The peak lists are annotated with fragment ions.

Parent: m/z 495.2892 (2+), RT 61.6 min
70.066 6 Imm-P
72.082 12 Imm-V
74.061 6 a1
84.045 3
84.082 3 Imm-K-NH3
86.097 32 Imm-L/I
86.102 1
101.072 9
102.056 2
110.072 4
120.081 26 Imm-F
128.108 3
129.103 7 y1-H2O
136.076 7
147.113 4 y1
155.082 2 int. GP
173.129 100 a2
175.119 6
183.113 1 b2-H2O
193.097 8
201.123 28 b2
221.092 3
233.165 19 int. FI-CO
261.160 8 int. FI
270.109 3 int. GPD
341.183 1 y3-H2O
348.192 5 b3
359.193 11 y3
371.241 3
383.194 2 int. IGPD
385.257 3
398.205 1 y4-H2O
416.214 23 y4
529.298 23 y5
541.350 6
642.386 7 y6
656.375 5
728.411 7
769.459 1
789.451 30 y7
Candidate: TVFIIGPDK
Reliability: 0.99
Modifications: none; Calculated monoisotopic mass: 988.5593 Da; Error: +4.6 ppm; Matched intensity: 84%; Backbone bonds with an ion: 6 of 8; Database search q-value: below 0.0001; From protein: Thioredoxin peroxidase (Pden_2756, A1B5P6); Organism: Paracoccus denitrificans; Neutral mass: 988.564 Da; Stretches of unproven order: T1-V2, P7-D8
Further peaks fit a co-eluting peptide: GYLDGIPVR (2+, m/z 495.27): 175.119 = y1 | 221.092 = b2 | 371.241 = y3 | 541.350 = y5 | 656.375 = y6 | 769.459 = y7

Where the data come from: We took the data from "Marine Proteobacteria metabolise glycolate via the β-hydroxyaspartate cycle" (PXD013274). The analysed material came from Paracoccus denitrificans PD1222. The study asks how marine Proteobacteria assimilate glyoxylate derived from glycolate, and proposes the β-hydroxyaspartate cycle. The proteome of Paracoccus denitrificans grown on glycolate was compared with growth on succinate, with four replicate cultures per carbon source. The sample: strain: PD1222; material: cells; time: mid-exponential phase; extract: SDS lysate, tryptic peptides (SP3). Protein cleavage by trypsin. Instrument of acquisition: Q Exactive.